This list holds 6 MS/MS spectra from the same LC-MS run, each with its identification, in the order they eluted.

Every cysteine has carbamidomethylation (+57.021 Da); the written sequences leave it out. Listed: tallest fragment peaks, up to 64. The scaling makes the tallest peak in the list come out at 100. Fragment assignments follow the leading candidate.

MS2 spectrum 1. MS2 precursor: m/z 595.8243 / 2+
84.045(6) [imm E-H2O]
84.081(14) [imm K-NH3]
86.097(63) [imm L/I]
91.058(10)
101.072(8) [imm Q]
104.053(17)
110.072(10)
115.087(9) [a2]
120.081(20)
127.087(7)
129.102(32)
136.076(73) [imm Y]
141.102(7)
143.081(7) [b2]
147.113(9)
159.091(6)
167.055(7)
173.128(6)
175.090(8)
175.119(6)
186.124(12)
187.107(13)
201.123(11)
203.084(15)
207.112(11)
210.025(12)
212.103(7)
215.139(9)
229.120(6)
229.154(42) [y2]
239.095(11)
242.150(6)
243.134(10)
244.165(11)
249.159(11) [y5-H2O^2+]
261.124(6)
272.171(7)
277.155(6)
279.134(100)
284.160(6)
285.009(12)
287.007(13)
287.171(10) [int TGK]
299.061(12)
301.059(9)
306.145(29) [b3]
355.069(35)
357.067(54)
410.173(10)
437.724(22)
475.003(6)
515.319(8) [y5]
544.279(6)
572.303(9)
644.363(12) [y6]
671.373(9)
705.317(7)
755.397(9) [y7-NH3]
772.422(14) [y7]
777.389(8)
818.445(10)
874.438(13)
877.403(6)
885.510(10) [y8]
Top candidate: AAYLQETGKPL 0.99
PTMs: none; Bonds covered: 6 of 10

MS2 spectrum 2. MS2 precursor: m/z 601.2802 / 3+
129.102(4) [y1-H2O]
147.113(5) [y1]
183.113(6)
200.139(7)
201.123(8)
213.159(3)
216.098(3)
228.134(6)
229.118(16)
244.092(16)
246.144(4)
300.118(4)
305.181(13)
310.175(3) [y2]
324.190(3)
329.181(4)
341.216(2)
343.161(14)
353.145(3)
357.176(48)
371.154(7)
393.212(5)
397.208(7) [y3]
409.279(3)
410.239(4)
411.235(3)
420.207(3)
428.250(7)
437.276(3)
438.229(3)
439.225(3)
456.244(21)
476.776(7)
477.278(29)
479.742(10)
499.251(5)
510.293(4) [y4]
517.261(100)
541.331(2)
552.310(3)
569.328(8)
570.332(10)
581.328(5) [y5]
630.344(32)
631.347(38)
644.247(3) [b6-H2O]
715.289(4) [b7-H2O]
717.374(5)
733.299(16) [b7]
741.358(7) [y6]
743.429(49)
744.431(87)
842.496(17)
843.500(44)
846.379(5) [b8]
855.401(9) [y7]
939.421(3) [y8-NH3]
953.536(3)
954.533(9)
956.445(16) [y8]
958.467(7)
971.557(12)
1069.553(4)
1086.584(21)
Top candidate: DKDTDSAITNCALSYK 0.90
PTMs: only the fixed ones; Bonds covered: 9 of 15

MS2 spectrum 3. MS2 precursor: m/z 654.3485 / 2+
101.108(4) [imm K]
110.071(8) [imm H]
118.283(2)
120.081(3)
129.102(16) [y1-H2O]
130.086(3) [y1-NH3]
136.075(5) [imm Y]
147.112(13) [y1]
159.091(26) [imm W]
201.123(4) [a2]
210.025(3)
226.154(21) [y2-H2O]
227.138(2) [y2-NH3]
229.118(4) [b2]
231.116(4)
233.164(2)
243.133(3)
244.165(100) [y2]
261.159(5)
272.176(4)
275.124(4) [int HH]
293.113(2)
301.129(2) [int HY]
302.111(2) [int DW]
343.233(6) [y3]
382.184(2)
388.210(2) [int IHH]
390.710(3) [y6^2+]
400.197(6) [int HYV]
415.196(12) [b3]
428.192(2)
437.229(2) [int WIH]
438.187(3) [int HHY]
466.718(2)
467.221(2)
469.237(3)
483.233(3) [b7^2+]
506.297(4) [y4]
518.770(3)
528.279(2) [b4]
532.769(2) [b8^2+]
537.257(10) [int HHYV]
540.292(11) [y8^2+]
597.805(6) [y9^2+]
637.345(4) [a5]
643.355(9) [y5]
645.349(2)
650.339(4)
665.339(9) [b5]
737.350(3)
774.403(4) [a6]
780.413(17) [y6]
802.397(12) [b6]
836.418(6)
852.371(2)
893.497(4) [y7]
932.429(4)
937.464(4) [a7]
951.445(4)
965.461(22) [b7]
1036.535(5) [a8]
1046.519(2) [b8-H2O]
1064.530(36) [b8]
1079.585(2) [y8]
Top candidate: LDWIHHYVPK 0.99
PTMs: none; Bonds covered: 9 of 9

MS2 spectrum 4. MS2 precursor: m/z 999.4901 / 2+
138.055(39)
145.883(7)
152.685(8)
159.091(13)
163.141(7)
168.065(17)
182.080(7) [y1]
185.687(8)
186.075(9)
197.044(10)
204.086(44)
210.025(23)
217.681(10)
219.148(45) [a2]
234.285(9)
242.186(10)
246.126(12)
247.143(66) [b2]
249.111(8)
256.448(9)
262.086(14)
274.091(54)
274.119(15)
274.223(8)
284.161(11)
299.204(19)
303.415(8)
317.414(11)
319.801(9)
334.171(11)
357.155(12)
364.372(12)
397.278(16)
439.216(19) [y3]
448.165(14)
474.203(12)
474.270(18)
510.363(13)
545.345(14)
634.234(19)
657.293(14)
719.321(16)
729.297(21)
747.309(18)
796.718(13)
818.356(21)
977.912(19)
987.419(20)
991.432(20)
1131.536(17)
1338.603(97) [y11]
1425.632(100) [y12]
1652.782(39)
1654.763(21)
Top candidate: VFVGGLSPDTSEEQIKEY 0.90
PTMs: none; Bonds covered: 5 of 17

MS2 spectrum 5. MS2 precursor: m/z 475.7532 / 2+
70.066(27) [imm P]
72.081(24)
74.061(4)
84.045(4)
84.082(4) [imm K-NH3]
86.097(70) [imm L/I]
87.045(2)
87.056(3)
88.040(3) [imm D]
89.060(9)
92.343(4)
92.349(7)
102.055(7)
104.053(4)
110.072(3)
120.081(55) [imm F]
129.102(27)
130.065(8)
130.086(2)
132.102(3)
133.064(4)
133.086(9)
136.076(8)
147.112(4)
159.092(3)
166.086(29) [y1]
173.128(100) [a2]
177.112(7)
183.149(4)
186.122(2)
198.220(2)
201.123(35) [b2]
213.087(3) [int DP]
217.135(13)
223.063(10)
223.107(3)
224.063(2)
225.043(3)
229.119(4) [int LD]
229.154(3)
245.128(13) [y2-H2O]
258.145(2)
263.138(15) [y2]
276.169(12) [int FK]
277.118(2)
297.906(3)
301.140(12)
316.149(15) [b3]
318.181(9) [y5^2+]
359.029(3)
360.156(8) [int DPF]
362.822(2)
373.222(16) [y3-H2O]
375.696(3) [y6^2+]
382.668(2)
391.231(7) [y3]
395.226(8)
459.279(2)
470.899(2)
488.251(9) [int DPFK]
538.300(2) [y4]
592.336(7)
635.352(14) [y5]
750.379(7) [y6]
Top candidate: SLDPFKPF 0.99
PTMs: none; Bonds covered: 6 of 7

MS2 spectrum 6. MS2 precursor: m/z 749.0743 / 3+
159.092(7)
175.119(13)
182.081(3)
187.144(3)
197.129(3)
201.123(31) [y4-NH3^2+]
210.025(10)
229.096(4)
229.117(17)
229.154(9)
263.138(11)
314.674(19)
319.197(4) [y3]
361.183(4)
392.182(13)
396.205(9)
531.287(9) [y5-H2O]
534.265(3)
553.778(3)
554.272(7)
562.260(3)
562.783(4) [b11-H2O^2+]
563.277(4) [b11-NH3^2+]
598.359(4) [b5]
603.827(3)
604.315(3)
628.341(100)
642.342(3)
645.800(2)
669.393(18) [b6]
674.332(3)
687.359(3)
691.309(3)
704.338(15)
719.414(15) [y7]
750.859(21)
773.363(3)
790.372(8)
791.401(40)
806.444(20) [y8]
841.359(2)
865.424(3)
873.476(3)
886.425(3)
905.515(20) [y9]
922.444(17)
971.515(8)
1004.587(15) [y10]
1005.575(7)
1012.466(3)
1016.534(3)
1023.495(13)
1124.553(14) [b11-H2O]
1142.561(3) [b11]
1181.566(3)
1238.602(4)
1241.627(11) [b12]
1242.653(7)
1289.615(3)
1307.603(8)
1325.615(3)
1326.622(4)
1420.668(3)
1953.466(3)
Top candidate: KEINLAPDSSSVVVSGLMVATK 0.90
PTMs: none; Bonds covered: 8 of 21

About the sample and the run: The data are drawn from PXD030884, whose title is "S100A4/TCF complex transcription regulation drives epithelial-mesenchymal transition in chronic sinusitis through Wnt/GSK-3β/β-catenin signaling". Sample from Homo sapiens. Label-free proteomic comparison of nasal mucosal tissue from patients with chronic rhinosinusitis and matched non-CRS control subjects, to find differentially expressed proteins linked to epithelial-mesenchymal transition. Only one CRS patient run is present in this deposit. Experimental condition: material: nasal mucosa tissue; clinical group: chronic rhinosinusitis. Enzymatic digestion was performed using trypsin. Setup: Q Exactive HF, HCD.